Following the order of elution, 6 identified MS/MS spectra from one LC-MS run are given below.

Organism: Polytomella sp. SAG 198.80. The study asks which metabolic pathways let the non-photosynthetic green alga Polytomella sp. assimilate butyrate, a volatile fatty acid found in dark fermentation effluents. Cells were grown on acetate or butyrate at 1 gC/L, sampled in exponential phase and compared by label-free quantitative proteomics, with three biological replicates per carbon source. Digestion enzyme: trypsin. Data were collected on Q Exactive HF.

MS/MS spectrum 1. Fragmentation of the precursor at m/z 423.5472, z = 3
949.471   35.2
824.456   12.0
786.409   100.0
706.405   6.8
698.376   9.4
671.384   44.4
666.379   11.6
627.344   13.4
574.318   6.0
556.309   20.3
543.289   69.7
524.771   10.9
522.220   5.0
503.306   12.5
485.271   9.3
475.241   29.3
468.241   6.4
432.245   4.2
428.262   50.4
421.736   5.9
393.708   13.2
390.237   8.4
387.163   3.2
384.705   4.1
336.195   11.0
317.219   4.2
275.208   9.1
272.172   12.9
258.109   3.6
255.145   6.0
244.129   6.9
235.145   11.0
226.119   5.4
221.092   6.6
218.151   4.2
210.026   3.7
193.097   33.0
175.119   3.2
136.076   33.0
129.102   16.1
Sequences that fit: {"GYVYDKDGVPR": "almost certain, 99%"}
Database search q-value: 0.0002
Protein: Oxysterol-binding protein (PPAR00522_LOCUS22186, A0A7S0VRR3)
Order taken from the database: G1-Y2, G8-V9
Peaks accounted for:
mz,ion
175.119,y1
272.172,y2
428.262,y4
543.289,y5
671.384,y6
336.195,y6^2+
786.409,y7
393.708,y7^2+
949.471,y8
475.241,y8^2+
524.771,y9^2+
221.092,b2
255.145,y2-NH3
384.705,y7-H2O^2+
193.097,a2
244.129,DK internal
522.220,YDKD internal
136.076,immonium Y

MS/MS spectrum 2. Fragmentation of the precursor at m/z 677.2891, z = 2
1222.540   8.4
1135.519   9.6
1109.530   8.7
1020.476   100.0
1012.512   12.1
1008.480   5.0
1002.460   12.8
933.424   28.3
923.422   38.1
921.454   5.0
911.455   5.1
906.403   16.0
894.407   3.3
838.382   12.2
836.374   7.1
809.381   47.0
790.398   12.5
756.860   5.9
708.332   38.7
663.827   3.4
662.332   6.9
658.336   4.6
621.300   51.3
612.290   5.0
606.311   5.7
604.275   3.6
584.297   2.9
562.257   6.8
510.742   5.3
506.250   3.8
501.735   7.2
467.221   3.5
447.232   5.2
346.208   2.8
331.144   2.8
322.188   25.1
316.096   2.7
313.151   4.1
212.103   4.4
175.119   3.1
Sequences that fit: {"MSDPNTSPSDFR": "almost certain, 99%"}
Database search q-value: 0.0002
Protein: 3,4-dihydroxy-2-butanone-4-phosphate synthase (PPAR00522_LOCUS10008, A0A7S0UW51)
Order taken from the database: S2-D3, P8-D10
Peaks accounted for:
mz,ion
175.119,y1
322.188,y2
621.300,y5
708.332,y6
809.381,y7
923.422,y8
1020.476,y9
510.742,y9^2+
1222.540,y11
604.275,y5-NH3
906.403,y8-NH3
1002.460,y9-H2O
501.735,y9-H2O^2+
316.096,b3-H2O
212.103,PN internal
313.151,PNT internal

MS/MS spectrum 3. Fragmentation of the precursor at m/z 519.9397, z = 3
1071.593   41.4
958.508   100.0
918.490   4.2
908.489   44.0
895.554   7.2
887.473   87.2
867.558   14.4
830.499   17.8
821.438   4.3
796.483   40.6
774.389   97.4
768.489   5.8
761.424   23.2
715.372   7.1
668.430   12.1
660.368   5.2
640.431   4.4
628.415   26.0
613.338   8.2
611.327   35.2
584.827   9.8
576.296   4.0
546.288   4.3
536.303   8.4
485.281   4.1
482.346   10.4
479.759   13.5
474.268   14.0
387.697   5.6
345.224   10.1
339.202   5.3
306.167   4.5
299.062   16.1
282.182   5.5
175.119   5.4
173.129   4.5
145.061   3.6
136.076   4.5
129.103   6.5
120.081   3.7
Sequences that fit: {"SGSTGPLAIYHEGLR": "almost certain, 99%"}
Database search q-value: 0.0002
Protein: Uncharacterized protein (PPAR00522_LOCUS11856, A0A7S0YGY4)
Order taken from the database: S1-G2, S3-T4, G13-L14
Peaks accounted for:
mz,ion
175.119,y1
345.224,y3
474.268,y4
611.327,y5
306.167,y5^2+
774.389,y6
387.697,y6^2+
887.473,y7
958.508,y8
479.759,y8^2+
1071.593,y9
536.303,y9^2+
584.827,y10^2+
613.338,y11^2+
145.061,b2
282.182,PLA internal
339.202,GPLA internal
136.076,immonium Y

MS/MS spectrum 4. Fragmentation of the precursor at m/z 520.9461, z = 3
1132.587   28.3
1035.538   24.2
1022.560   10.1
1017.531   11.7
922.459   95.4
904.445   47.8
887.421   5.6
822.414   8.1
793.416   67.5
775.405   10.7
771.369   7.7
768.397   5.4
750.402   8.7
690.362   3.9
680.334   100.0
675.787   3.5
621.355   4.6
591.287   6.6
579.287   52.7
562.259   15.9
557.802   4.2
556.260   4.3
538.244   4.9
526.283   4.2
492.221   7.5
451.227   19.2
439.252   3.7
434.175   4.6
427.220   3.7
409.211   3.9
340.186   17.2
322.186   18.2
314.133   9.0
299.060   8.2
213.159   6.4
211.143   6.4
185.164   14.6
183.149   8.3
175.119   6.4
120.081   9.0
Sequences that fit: {"VISEPLELTQEFR": "almost certain, 99%"}
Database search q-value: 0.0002
Protein: NADH:ubiquinone oxidoreductase 30kDa subunit domain-containing protein (PPAR00522_LOCUS17998, A0A7S0VFV2)
Order taken from the database: V1-I2, S3-E4
Peaks accounted for:
mz,ion
175.119,y1
322.186,y2
451.227,y3
579.287,y4
680.334,y5
793.416,y6
922.459,y7
1035.538,y8
1132.587,y9
213.159,b2
526.283,b5
562.259,y4-NH3
775.405,y6-H2O
904.445,y7-H2O
1017.531,y8-H2O
557.802,y9-H2O^2+
621.355,b6-H2O
750.402,b7-H2O
185.164,a2
183.149,PL-CO internal
211.143,PL internal
314.133,SEP internal
340.186,EPL internal
427.220,ISEP internal
120.081,immonium F

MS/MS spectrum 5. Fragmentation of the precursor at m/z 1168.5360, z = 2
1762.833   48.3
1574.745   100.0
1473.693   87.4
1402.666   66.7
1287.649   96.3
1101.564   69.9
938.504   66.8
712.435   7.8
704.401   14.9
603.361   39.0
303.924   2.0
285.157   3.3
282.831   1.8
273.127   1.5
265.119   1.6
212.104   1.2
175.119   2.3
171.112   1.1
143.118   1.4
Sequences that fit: {"AVNSSDGMTADWYSFTPAFLR": "almost certain, 99%"}
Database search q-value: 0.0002
Protein: GMP synthase [glutamine-hydrolyzing] (PPAR00522_LOCUS17703, A0A7S0YS74)
Order taken from the database: A1-V2, S4-D6, G7-M8, S14-F15, P17-L20
Peaks accounted for:
mz,ion
175.119,y1
603.361,y5
704.401,y6
938.504,y8
1101.564,y9
1287.649,y10
1402.666,y11
1473.693,y12
1574.745,y13
1762.833,y15
171.112,b2
285.157,b3
143.118,a2

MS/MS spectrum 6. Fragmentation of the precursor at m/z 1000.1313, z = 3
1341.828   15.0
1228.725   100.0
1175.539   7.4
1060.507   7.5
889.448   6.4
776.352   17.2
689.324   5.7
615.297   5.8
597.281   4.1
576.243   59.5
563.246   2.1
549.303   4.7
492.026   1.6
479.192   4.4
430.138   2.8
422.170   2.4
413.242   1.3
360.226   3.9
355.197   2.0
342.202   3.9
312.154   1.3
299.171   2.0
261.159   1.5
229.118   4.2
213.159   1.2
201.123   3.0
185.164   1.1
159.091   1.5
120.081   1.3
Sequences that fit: {"DIIADSIETVMSAQWYDGNISLPGC[Carbamidomethyl]DK": "highly likely, 90%"}
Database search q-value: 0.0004
Protein: dihydroxy-acid dehydratase (PPAR00522_LOCUS10829, A0A7S0YG48)
Order taken from the database: D1-I2, D5-S6, I7-Y16, G18-N19, C25-K27
Peaks accounted for:
mz,ion
422.170,y3
479.192,y4
576.243,y5
689.324,y6
776.352,y7
889.448,y8
1060.507,y10
1175.539,y11
229.118,b2
342.202,b3
413.242,b4
615.297,b6
597.281,b6-H2O
201.123,a2
355.197,SLPG internal
430.138,PGC[Carbamidomethyl]D internal
159.091,immonium W